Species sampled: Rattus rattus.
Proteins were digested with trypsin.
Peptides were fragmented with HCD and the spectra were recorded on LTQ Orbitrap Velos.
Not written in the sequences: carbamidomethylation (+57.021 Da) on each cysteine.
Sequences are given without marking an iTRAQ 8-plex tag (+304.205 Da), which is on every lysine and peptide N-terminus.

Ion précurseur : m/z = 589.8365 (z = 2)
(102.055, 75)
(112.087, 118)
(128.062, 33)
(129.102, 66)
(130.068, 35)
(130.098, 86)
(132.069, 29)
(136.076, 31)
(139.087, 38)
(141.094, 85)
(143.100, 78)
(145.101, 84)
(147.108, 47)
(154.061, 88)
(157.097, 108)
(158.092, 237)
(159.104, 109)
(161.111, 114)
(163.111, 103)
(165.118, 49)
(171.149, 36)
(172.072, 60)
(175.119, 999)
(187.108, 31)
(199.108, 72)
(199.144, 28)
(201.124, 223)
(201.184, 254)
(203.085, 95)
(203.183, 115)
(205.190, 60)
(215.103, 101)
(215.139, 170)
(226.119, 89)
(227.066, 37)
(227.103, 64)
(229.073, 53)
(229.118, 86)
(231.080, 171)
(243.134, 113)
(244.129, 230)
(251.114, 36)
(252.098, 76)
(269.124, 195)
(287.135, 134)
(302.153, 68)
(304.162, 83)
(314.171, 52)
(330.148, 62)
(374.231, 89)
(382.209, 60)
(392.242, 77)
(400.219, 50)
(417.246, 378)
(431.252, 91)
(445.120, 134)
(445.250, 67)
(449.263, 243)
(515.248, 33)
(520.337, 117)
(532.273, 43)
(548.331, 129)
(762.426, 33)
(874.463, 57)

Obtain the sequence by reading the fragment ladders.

The precursor sits at m/z 589.8365 with charge 2+, so the neutral mass is 1177.658 Da.

y ladder (C-terminus first), start = water + proton (19.018):
y1 175.119: +156.101 = R
y2 304.162: +129.043 = E
y3 417.246: +113.084 = L/I
y4 532.273: +115.027 = D
Remainder from the last y ion to MH+: 646.39 = a gap that fits R + W, after taking off the terminal +304.21 (order open)

b ions read from the N-terminal end; the starting point is a proton (1.007):
b1 392.242: +391.235 = S with the terminal +304.21
b2 449.263: +57.021 = G
b3 548.331: +99.068 = V
b5 762.426: +214.095 = a gap that fits D + V (order open)
Delta mass, final b ion to full peptide (MH+ minus water): 398.23 = residues not identified by this step

Between the cleavages of b 548.331 and y 532.273, by the precursor mass: 99.07 = V

The peptide SGVVDLER is the match, with a theoretical mass of 1177.661 Da. The steps do not tell L from I, so the letters chosen there are not shown by the ladders.

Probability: 99%
Assigned peaks: y1 = 175.119; y2 = 304.162; y3 = 417.246; y4 = 532.273; b1 = 392.242; b2 = 449.263; b3 = 548.331; b5 = 762.426; y1-NH3 = 158.092; y2-NH3 = 287.135; y3-NH3 = 400.219; y4-NH3 = 515.248; b2-H2O = 431.252; a3 = 520.337; internal VVD = 314.171; Imm-E = 102.055; Imm-R-NH3 = 112.087